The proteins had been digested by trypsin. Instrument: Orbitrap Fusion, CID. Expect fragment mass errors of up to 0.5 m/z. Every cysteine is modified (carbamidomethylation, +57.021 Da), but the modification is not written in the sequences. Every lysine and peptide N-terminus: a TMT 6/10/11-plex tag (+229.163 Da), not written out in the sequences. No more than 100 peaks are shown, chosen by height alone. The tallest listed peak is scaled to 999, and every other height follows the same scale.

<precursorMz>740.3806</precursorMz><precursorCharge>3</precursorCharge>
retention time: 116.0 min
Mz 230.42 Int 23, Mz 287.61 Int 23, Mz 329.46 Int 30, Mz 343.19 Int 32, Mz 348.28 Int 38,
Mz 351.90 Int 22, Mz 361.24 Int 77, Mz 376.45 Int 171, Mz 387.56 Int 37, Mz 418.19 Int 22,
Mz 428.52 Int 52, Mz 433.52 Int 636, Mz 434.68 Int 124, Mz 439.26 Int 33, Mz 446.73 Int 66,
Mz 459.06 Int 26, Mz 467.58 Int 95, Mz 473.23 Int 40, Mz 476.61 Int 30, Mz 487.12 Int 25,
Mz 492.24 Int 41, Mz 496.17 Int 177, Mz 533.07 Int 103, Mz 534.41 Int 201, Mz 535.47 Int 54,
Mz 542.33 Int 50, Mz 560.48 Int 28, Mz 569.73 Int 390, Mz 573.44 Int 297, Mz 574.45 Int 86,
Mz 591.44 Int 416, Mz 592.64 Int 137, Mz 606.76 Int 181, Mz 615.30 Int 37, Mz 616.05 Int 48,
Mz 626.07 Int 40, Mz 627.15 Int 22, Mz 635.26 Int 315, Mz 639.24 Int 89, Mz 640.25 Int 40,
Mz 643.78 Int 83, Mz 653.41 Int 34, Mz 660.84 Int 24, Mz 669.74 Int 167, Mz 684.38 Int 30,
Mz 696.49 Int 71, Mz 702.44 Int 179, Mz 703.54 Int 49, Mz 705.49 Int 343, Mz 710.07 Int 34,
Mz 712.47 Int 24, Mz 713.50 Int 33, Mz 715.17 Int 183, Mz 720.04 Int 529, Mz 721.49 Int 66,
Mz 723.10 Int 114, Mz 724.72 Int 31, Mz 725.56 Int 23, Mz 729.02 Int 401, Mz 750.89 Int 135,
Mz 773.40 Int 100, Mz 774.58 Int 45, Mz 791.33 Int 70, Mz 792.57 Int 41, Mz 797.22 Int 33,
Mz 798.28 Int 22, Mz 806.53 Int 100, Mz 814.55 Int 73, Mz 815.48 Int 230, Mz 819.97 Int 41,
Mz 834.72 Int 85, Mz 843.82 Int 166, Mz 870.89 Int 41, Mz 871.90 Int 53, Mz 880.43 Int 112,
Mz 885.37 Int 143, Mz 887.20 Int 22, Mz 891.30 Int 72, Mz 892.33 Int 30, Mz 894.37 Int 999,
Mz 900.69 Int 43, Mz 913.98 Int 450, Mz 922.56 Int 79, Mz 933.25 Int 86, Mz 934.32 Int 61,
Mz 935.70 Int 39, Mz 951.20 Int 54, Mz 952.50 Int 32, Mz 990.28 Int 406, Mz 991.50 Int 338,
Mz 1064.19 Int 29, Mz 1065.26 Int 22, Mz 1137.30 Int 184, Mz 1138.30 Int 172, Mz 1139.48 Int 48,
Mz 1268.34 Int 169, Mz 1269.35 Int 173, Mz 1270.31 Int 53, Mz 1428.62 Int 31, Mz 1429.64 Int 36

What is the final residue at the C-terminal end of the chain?
Lysine, i.e. K.

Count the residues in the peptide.
16 residues in total.

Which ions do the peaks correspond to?
433.52 y2
534.41 y3
791.33 y6
615.30 y9++
891.30 b6
990.28 b7
1137.30 b8
569.73 b8++
1268.34 b9
635.26 b9++
1428.62 b10
715.17 b10++
843.82 b13++
894.37 b14++
773.40 y6-H2O
933.25 y7-H2O
591.44 y4 or b3
606.76 y9-NH3++ or y9-H2O++
702.44 b4-H2O or y5-H2O
720.04 y5 or b4
434.68 y2 M+1
535.47 y3 M+1
774.58 y6-H2O M+1
892.33 b6 M+1

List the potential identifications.
VVYENGVFMCAEGTGK [near certain]

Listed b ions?
b6, b7, b8, b9, b10, b13 and b14.